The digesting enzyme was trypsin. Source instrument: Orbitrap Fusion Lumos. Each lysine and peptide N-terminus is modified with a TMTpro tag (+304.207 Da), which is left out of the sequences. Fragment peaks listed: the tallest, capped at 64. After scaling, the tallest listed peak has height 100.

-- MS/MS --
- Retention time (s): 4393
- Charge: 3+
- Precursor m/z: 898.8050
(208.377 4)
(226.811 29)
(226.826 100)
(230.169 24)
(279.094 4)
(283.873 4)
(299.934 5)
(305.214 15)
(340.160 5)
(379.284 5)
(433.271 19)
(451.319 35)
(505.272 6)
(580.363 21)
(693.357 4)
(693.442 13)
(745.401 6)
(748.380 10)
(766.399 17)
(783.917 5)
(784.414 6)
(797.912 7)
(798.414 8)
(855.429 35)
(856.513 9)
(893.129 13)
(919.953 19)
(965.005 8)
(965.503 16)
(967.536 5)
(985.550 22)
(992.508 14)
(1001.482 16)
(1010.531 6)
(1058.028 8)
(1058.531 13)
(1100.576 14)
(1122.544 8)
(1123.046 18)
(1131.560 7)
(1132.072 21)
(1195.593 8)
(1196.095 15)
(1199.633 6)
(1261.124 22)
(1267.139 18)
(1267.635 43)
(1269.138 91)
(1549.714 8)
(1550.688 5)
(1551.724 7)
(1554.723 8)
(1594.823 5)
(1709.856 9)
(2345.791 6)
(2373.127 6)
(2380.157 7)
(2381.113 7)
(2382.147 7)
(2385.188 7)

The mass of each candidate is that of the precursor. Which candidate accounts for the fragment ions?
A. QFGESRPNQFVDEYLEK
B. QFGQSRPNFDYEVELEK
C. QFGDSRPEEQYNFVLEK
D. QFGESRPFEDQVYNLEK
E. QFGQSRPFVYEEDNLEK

Answer: A
Matched b and y ions stand at 21 for A, 9 for B, 8 for C, 11 for D and 9 for E.

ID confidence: very strong
Marked peaks: 305.214 tag ion | 340.160 int PNQ | 433.271 b1 | 451.319 y1 | 505.272 b6++ | 580.363 y2 | 693.442 y3 | 748.380 b10++ | 766.399 b4 | 797.912 b11++ | 798.414 b11++ M+1 | 855.429 b12++ | 856.513 y4 | 893.129 precursor-NH3+++ | 919.953 b13++ | 965.005 y13++ | 965.503 y13++ M+1 | 967.536 y5-H2O | 985.550 y5 | 992.508 b6-NH3 | 1001.482 b14++ | 1058.028 b15++ | 1058.531 b15++ M+1 | 1100.576 y6 | 1122.544 b16++ | 1123.046 y16-NH3++ | 1131.560 y16++ | 1199.633 y7 | 1594.823 b11 | 1709.856 b12